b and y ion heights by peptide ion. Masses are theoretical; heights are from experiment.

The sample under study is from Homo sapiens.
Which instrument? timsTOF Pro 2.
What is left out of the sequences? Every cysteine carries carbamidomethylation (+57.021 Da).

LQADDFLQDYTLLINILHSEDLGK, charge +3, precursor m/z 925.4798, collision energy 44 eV
242.15|62 [b2]
313.19|42 [b3]
428.21|39 [b4]
648.32|41 [y6]
690.31|100 [b6]
783.45|38 [y14++]
785.38|54 [y7]
803.39|46 [b7]
864.98|50 [y15++]
898.46|60 [y8]
922.49|44 [y16++]
931.45|12 [b8]
986.52|42 [y17++]
1043.06|54 [y18++]
1125.59|37 [y10]
1174.11|54 [y20++]
1231.63|57 [y21++]
1238.67|57 [y11]
1267.14|54 [y22++]
1351.76|44 [y12]

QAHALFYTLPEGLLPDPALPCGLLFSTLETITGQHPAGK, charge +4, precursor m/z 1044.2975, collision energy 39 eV
664.84|88 [b12++]
721.38|66 [b13++]
777.92|100 [b14++]
831.41|56 [b7]
883.96|66 [b16++]
1045.55|45 [b9]
1138.59|71 [y11]
1310.68|54 [y25++]
1452.27|66 [y28++]

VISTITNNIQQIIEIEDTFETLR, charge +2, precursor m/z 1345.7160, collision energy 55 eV
288.20|72 [y2]
300.19|76 [b3]
389.25|58 [y3]
514.32|85 [b5]
518.29|89 [y4]
615.37|100 [b6]
665.36|29 [y5]
729.41|88 [b7]
766.41|100 [y6]
843.46|85 [b8]
881.44|79 [y7]
956.54|86 [b9]
1010.48|68 [y8]
1084.60|36 [b10]
1123.56|47 [y9]
1212.66|10 [b11]
1252.61|89 [y10]
1325.74|32 [b12]
1365.69|77 [y11]
1438.83|56 [b13]
1478.77|52 [y12]
1567.87|23 [b14]
1606.83|40 [y13]

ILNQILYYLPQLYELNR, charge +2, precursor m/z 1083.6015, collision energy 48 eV
341.22|85 [b3]
402.25|52 [y3]
469.28|41 [b4]
531.29|46 [y4]
582.36|99 [b5]
694.35|24 [y5]
695.45|82 [b6]
858.51|28 [b7]
1021.57|35 [b8]
1032.55|100 [y8]
1134.66|46 [b9]
1145.63|53 [y9]
1231.71|51 [b10]
1308.69|35 [y10]
1471.76|23 [y11]

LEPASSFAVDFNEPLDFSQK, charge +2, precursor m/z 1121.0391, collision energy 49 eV
362.20|84 [y3]
509.27|34 [y4]
585.29|73 [b6]
624.30|58 [y5]
732.36|100 [b7]
834.44|82 [y7]
902.46|48 [b9]
963.48|83 [y8]
1077.52|76 [y9]
1164.56|69 [b11]
1224.59|70 [y10]
1278.60|81 [b12]
1339.62|71 [y11]
1407.64|66 [b13]

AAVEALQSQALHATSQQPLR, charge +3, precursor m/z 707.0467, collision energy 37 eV
242.15|22 [b3]
364.71|39 [y6++]
371.19|21 [b4]
385.26|35 [y3]
442.23|31 [b5]
519.28|46 [y9++]
555.31|15 [b6]
575.82|39 [y10++]
611.34|10 [y11++]
641.37|45 [y5]
675.37|59 [y12++]
683.37|29 [b7]
718.88|46 [y13++]
728.40|24 [y6]
782.91|63 [y14++]
829.45|23 [y7]
839.46|63 [y15++]
874.97|100 [y16++]
900.49|19 [y8]
939.50|34 [y17++]
989.03|24 [y18++]
1024.55|39 [y19++]
1037.55|47 [y9]
1150.63|28 [y10]
1221.67|20 [y11]
1349.73|22 [y12]
1436.76|11 [y13]

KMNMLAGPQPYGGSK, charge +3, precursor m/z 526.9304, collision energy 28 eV
304.66|32 [y6++]
348.19|36 [y4]
374.19|33 [b3]
417.21|42 [y8++]
445.72|52 [y9++]
481.24|30 [y10++]
486.24|39 [b9++]
505.23|35 [b4]
511.25|25 [y5]
608.30|100 [y6]
618.31|35 [b5]
673.32|22 [b13++]
689.35|98 [b6]
736.36|22 [y7]
746.37|35 [b7]
833.42|29 [y8]
843.42|21 [b8]
890.44|15 [y9]
961.47|25 [y10]
971.48|20 [b9]